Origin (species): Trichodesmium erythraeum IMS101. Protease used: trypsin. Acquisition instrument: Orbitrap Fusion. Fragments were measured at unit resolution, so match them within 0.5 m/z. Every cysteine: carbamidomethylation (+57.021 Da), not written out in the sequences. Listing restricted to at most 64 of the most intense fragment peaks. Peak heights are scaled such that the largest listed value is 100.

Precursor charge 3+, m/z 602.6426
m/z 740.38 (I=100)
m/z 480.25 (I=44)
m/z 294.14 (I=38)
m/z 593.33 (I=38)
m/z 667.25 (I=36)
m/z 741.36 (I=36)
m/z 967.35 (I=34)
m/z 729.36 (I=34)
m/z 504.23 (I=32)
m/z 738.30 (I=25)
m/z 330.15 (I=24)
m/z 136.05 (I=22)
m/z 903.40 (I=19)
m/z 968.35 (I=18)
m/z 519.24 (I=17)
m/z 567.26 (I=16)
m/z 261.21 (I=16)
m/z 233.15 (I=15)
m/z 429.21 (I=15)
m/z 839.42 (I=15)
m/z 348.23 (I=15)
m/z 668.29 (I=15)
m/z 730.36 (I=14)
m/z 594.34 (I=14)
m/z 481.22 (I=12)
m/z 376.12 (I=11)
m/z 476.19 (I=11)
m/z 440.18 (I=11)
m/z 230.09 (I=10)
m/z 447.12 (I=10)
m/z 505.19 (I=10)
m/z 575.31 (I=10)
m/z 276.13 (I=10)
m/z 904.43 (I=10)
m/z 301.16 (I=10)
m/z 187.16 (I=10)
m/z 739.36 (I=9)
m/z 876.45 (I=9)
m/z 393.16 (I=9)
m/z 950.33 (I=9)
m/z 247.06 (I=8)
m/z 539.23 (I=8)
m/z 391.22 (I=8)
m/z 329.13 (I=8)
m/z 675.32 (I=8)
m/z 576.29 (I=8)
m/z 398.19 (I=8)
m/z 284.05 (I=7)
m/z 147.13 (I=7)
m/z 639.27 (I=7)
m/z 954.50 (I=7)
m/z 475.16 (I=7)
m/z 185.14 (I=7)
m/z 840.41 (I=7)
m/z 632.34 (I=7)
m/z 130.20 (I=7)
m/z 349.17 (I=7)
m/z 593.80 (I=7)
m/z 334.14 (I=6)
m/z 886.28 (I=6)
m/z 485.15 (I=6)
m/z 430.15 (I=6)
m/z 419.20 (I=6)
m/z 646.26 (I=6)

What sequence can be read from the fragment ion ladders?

The precursor sits at m/z 602.6426 with charge 3+, so the neutral mass is 1804.906 Da.

y-ion series, C-terminus onward, starting at 19.018 (water plus a proton):
y1 147.13: +128.11 = K/Q
y2 294.14: +147.01 = F
y3 393.16: +99.02 = V
y4 480.25: +87.09 = S
y5 593.33: +113.08 = L/I
y6 740.38: +147.05 = F
y8 954.50: +214.12 = a gap that may be D + V, or L/I + T (this step gives no order)
The last y ion falls 851.41 short of MH+, which corresponds to a stretch of undetermined residues

b ions in order from the N-terminus, measured from a proton (1.007):
b2 276.13: +275.12 = a gap that may be C(+57.02) + D, or F + K/Q, or K/Q + M(+15.99) (this step gives no order)
b3 391.22: +115.09 = D
b4 504.23: +113.01 = L/I
b5 667.25: +163.02 = Y
b6 738.30: +71.05 = A
b8 967.35: +229.05 = a gap that may be D + N, or K/Q + T (this step gives no order)

b 738.30 plus y 954.50 differs from the neutral mass plus two protons by 114.12 = N
b 967.35 plus y 954.50 differs from the neutral mass plus two protons by 114.93 = D
b 967.35 plus y 740.38 differs from the neutral mass plus two protons by 99.19 = V

These singly charged ions give only part of the sequence: <gap 275.12>DLYANDVFLSVF(K/Q). L = Leu or Ile.

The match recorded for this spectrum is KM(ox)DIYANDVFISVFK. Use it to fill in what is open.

- KM(ox): calculated 275.130, observed 275.12
Total: 1804.907 Da calculated, 1804.906 Da from the precursor.

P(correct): 99%
Ions assigned: 136.05 (Imm-Y), 147.13 (y(1)), 276.13 (b(2)), 294.14 (y(2)), 334.14 (b(5)++), 391.22 (b(3)), 393.16 (y(3)), 475.16 (b(8)-H2O++), 480.25 (y(4)), 481.22 (y(4) isotope), 504.23 (b(4)), 505.19 (b(4) isotope), 575.31 (y(5)-H2O), 593.33 (y(5)), 639.27 (a(5)), 667.25 (b(5)), 668.29 (b(5) isotope), 738.30 (b(6)), 739.36 (b(6) isotope), 740.38 (y(6)), 741.36 (y(6) isotope), 839.42 (y(7) or y(14)++), 950.33 (b(8)-NH3), 954.50 (y(8)), 967.35 (b(8)), 968.35 (b(8) isotope)